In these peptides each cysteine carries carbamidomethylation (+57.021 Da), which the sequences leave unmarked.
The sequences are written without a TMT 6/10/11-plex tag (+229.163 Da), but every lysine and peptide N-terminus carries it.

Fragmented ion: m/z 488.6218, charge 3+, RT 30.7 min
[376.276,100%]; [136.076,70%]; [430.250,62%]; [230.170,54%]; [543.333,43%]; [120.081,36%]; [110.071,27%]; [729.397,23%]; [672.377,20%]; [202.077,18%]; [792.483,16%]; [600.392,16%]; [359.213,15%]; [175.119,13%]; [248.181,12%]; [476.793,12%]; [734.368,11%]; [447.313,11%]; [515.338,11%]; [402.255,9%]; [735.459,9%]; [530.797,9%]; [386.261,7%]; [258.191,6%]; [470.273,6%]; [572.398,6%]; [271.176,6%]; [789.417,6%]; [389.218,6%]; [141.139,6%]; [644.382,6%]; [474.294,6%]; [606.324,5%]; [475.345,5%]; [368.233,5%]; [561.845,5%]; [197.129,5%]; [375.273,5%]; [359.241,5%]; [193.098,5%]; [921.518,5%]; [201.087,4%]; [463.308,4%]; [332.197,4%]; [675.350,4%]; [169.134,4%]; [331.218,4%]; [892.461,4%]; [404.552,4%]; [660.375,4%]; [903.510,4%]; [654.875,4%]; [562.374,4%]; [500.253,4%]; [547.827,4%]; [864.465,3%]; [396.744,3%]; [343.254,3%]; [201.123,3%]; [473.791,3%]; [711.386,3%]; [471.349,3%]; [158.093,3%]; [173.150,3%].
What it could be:
#1 EAIEGYT(-18.01)LK 85%
PTMs: dehydration on T7
Chemical formula: C62[13C]8H112N12[15N]2O19
Precursor error: -0.1 ppm
Share of listed intensity explained: 62%
Bonds covered: 7 of 8
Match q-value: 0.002
Protein match: Long-chain fatty acid--CoA ligase (EU348_10520, A0A411DMK1)
Assignments:
  376.276 y1
  136.076 imm(Y)
  430.250 b2
  230.170 intact tag
  543.333 b3
  729.397 b5
  672.377 b4
  792.483 y5
  359.213 b1
  515.338 a3
  402.255 a2
  735.459 y4
  572.398 y3
  644.382 a4
  368.233 y4(2+)
  197.129 int(T(-18.01)L)
  921.518 y6
  169.134 int(T(-18.01)L-CO)
  331.218 a1
  892.461 b6
  903.510 y6-H2O
  864.465 a6
  396.744 y5(2+)
  711.386 b5-H2O
  471.349 y2-H2O

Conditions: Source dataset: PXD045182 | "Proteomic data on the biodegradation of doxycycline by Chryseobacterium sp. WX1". Material from Chryseobacterium sp. P567 was analysed. The sample: strain: WX1; material: cells; time: 24 h; medium: doxycycline degradation medium. Proteins were subjected to digestion with trypsin. MS/MS on Orbitrap Exploris 480, fragmentation by HCD.